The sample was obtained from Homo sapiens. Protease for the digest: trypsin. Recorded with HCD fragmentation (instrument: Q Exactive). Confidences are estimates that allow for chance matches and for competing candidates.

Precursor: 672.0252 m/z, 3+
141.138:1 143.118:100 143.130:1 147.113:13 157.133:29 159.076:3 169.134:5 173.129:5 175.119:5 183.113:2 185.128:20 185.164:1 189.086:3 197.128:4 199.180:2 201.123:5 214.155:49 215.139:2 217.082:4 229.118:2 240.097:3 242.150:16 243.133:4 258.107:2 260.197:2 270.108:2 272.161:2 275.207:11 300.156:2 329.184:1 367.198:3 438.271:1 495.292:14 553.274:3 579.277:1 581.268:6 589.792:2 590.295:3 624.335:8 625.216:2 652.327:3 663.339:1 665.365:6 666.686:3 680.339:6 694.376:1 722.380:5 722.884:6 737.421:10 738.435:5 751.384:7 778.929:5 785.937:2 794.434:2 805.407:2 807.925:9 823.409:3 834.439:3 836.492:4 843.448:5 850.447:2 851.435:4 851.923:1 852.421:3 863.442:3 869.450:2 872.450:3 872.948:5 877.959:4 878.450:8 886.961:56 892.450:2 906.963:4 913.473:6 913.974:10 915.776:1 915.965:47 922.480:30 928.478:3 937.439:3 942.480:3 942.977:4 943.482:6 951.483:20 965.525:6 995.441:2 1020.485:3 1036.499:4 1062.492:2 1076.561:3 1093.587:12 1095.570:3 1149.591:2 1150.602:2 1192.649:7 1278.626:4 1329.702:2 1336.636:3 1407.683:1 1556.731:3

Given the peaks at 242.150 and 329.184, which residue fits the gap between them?
The two peaks differ by 87.034; this matches serine (S), residue mass 87.032.

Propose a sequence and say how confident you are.
[Carbamidomethyl]-LASELNHVQEVLEGYKK 85%

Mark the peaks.
143.118,a1
886.961,y15^2
214.155,a2
922.480,y16^2
242.150,b2
495.292,y4
147.113,y1
1093.587,y9
275.207,y2
913.974,y16-NH3^2
737.421,y6
624.335,y5
878.450,y15-NH3^2
751.384,b13-H2O^2
1192.649,y10
965.525,y8
722.884,y12^2+i
665.365,y11^2
913.473,y16-H2O^2
778.929,y13^2
201.123,internal-EV-CO
843.448,y14^2
722.380,y12^2
217.082,internal-SE
243.133,internal-EL
877.959,y15-H2O^2
836.492,y7
834.439,y14-H2O^2
189.086,internal-SE-CO
1076.561,y9-NH3
240.097,internal-QE-H2O
159.076,internal-AS
590.295,b10^2+i
1329.702,y11
300.156,internal-LEG
258.107,internal-QE
229.118,internal-EV
589.792,b10^2
215.139,internal-EL-CO
329.184,b3
438.271,y3

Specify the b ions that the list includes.
b2, b3 and b10.

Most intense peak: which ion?
m/z 143.118 is identified as a1, representing the first residue (L), charge 1+, minus CO.

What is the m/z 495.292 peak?
m/z 495.292 = y4; the last 4 residues (GYKK), charge 1+.

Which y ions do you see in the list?
y1, y2, y3, y4, y5, y6, y7, y8, y9, y10, y11, y12, y13, y14, y15 and y16.